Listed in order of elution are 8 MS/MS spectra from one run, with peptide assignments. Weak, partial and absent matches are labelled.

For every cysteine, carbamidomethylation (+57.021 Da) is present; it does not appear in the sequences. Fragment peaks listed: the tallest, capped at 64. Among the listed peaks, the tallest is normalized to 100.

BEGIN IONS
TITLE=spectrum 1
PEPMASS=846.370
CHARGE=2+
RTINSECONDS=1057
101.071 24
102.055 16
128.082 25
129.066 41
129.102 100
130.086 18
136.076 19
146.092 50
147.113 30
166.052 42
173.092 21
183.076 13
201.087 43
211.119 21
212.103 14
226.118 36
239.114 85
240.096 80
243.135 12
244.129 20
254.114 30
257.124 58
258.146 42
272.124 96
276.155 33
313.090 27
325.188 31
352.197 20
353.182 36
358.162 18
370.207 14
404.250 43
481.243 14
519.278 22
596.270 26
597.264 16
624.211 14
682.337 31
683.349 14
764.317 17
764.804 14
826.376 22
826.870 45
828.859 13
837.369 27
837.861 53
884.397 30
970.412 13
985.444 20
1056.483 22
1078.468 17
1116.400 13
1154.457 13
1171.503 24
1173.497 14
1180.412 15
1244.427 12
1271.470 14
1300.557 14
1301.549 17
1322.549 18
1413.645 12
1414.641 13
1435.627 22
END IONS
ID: QQIEDATSDYDKEK with a sodium ion in place of a proton (+21.982 Da); the site is not settled
Confidence: 90%
Peaks accounted for:
* 101.071 = a1
* 102.055 = immonium E
* 129.102 = y1-H2O
* 130.086 = y1-NH3
* 136.076 = immonium Y
* 147.113 = y1
* 173.092 = internal AT
* 239.114 = b2-H2O
* 240.096 = b2-NH3
* 244.129 = internal DK
* 257.124 = b2
* 258.146 = y2-H2O
* 276.155 = y2
* 352.197 = b3-H2O
* 353.182 = b3-NH3
* 370.207 = b3
* 404.250 = y3
* 519.278 = y4
* 682.337 = y5
* 764.317 = b13-H2O^2+
* 764.804 = b13-NH3^2+
* 837.369 = precursor-H2O^2+
* 837.861 = precursor-NH3^2+
* 884.397 = y7
* 985.444 = y8
* 1056.483 = y9
* 1171.503 = y10
* 1271.470 = b11-NH3
* 1322.549 = y11
* 1435.627 = y12

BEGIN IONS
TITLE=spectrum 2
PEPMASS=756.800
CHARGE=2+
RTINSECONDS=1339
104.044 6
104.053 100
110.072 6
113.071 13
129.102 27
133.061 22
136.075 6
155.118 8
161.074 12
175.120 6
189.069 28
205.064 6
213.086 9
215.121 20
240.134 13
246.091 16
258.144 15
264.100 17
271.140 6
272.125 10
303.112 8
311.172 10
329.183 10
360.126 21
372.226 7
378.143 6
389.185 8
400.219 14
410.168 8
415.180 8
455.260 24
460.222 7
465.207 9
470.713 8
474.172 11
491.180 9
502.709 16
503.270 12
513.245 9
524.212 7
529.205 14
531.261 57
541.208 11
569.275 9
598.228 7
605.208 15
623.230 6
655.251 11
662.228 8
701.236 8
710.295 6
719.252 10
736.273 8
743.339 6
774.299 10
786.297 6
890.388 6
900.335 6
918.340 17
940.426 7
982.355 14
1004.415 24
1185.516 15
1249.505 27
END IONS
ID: KEAAMPDM[+15.9949]GGMGGMGG
Confidence: 99%
Elemental formula: C58H97N17O22S4 | Monoisotopic mass: 1511.5877 Da
Peaks accounted for:
* 104.053 = immonium M
* 133.061 = y2
* 161.074 = internal GM-CO
* 189.069 = internal GM
* 205.064 = internal M[+15.9949]G
* 213.086 = internal PD
* 240.134 = b2-H2O
* 246.091 = y3-H2O
* 258.144 = b2
* 264.100 = y3
* 272.125 = internal EAA
* 303.112 = y4-H2O
* 311.172 = b3-H2O
* 329.183 = b3
* 372.226 = a4
* 378.143 = y5
* 400.219 = b4
* 502.709 = b10^2+
* 513.245 = b5-H2O
* 531.261 = b5
* 605.208 = internal PDM[+15.9949]GGM
* 623.230 = y8
* 743.339 = b7
* 890.388 = b8
* 918.340 = y11-CH4SO
* 940.426 = b10-CH4SO
* 982.355 = y11
* 1004.415 = b10
* 1249.505 = b13

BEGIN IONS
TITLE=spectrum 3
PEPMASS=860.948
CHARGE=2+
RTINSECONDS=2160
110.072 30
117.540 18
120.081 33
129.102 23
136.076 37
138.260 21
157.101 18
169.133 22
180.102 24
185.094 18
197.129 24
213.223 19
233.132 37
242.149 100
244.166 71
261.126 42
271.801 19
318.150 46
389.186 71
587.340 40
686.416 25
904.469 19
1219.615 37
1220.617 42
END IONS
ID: AGLM[+15.9949]ITTEAMVTELPK
Confidence: 90%
Elemental formula: C74H129N17O25S2 | Monoisotopic mass: 1719.8787 Da
Peaks accounted for:
* 129.102 = y1-H2O
* 233.132 = internal LM[+15.9949]-CO
* 242.149 = b3
* 244.166 = y2
* 261.126 = internal LM[+15.9949]
* 318.150 = internal GLM[+15.9949]
* 389.186 = b4
* 587.340 = y5
* 686.416 = y6
* 1219.615 = y11
* 1220.617 = y11 iso1

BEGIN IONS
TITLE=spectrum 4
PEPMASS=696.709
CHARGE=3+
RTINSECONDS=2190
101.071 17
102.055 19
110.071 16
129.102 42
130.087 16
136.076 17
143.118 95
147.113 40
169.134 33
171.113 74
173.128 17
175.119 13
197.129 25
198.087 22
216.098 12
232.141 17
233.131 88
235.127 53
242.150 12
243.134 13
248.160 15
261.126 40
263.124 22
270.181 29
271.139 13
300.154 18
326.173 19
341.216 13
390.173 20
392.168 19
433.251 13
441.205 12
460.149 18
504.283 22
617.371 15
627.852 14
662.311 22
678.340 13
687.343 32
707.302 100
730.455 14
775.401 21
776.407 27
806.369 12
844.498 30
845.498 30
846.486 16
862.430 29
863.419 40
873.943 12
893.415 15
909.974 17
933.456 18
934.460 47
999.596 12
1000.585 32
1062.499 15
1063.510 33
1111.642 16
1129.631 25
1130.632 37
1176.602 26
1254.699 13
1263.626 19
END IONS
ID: AVVAAVEALKELSVPCSDTK selected as M+1
Confidence: 90%
Elemental formula: C90H155N23O31S | Monoisotopic mass: 2086.0980 Da
Peaks accounted for:
* 102.055 = immonium E
* 129.102 = y1-H2O
* 130.087 = y1-NH3
* 143.118 = a2
* 147.113 = y1
* 171.113 = b2
* 242.150 = internal VAA
* 248.160 = y2
* 270.181 = b3
* 300.154 = internal AVE
* 341.216 = b4
* 460.149 = internal PCSD
* 707.302 = y6
* 806.369 = y7
* 873.943 = y16^2+
* 1263.626 = y11

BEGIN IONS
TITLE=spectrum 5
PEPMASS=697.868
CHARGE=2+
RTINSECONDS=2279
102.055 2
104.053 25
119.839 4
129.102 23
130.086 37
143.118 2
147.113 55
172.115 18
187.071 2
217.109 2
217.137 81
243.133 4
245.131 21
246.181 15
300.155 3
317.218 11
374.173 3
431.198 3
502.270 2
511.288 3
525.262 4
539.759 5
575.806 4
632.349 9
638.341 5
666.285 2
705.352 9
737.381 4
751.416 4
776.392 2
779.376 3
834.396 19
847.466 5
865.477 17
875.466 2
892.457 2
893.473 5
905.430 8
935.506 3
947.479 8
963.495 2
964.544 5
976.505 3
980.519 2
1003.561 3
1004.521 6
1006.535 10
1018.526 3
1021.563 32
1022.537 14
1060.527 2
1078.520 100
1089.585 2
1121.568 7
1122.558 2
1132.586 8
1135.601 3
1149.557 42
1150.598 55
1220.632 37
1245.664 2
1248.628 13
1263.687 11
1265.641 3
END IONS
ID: no peptide assigned

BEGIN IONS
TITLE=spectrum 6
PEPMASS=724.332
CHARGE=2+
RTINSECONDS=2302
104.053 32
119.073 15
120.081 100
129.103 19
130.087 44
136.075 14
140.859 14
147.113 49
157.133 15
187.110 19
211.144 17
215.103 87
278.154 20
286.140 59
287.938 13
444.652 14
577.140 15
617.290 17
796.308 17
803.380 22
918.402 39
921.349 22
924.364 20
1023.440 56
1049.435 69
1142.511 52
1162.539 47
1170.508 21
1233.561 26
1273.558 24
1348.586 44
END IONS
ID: VDALMDEINFMK with a sodium ion in place of a proton (+21.982 Da) (unlocalised)
Confidence: 90%
Peaks accounted for:
* 104.053 = immonium M
* 120.081 = immonium F
* 129.103 = y1-H2O
* 130.087 = y1-NH3
* 147.113 = y1
* 187.110 = a2
* 215.103 = b2
* 278.154 = y2
* 286.140 = b3
* 617.290 = y10^2+
* 796.308 = b7
* 803.380 = y6
* 918.402 = y7
* 1023.440 = b9
* 1049.435 = y8
* 1142.511 = a10
* 1162.539 = y9
* 1170.508 = b10
* 1233.561 = y10
* 1348.586 = y11

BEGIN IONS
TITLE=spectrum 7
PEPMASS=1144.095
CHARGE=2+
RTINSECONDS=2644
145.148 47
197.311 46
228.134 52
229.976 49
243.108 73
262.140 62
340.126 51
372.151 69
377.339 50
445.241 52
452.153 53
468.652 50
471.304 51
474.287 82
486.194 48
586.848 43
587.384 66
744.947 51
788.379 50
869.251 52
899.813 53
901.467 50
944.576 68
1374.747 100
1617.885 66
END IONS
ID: INNQEAGSVDLDSPFILLVDK
Confidence: 90%
Elemental formula: C101H163N25O35 | Monoisotopic mass: 2286.1743 Da
Peaks accounted for:
* 228.134 = b2
* 262.140 = y2
* 372.151 = internal NQE
* 474.287 = y4
* 486.194 = internal NNQE
* 587.384 = y5
* 944.576 = y8
* 1374.747 = y12
* 1617.885 = y15

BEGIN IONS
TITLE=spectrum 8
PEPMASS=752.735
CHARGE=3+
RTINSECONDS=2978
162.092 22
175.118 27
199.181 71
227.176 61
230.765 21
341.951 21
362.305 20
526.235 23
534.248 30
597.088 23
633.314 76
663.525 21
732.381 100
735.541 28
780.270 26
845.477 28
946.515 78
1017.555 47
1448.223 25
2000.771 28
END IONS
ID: LIVAEDVEGEALATLVVNNMR
Confidence: 90%
Elemental formula: C97H166N26O33S | Monoisotopic mass: 2255.1831 Da
Peaks accounted for:
* 175.118 = y1
* 199.181 = a2
* 227.176 = b2
* 534.248 = y4
* 633.314 = y5
* 732.381 = y6
* 845.477 = y7
* 946.515 = y8
* 1017.555 = y9

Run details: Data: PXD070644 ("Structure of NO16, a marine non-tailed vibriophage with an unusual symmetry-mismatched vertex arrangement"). Species listed for the study: Vibrio anguillarum and Elsinorevirus NO16. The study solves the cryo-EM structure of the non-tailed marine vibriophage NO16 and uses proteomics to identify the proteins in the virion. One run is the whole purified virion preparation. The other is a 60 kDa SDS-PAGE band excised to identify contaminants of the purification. Sample conditions: material: SDS-PAGE gel band (60 kDa) of purified phage preparation; extract: in-gel trypsin digestion. Protein digestion was performed with trypsin. Data were collected with HCD fragmentation on Orbitrap Exploris 240.